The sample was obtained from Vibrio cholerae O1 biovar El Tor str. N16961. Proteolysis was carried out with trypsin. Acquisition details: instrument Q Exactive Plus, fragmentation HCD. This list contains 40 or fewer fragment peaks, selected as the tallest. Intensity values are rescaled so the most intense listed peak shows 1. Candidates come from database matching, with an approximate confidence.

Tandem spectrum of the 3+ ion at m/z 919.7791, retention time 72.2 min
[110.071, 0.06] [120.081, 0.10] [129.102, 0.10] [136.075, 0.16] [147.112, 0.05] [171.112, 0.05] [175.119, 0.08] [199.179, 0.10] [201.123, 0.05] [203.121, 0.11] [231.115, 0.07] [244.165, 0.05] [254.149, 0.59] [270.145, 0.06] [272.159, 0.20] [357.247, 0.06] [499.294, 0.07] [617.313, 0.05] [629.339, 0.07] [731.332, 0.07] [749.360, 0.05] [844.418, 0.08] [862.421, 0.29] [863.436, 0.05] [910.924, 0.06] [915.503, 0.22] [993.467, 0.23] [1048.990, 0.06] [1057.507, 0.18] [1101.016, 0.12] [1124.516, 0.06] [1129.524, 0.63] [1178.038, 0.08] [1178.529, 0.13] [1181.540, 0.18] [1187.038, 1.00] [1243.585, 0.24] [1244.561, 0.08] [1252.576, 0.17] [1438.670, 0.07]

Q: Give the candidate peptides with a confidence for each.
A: GTLIDGSQFDSSYERGEPATFPLNR - 99%

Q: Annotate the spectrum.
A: 1187.038 y21++ | 1129.524 y20++ | 254.149 b3-H2O | 862.421 y15++ | 1243.585 y22++ | 993.467 y17++ | 915.503 y8 | 272.159 b3 | 1057.507 y18++ | 136.075 Y immonium | 1178.529 b22++ | 1101.016 y19++ | 120.081 F immonium | 175.119 y1 | 1178.038 y21-H2O++ | 499.294 y4 | 629.339 y11++ | 910.924 y16-H2O++ | 270.145 int. PAT | 1048.990 y18-NH3++ | 244.165 a3

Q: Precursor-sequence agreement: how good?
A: A theoretical m/z of 919.7753 puts the error at +4.1 ppm.

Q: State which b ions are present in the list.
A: b3 and b22.

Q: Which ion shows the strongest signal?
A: At m/z 1187.038: y21++, corresponding to the last 21 residues (DGSQFDSSYERGEPATFPLNR), charge 2+.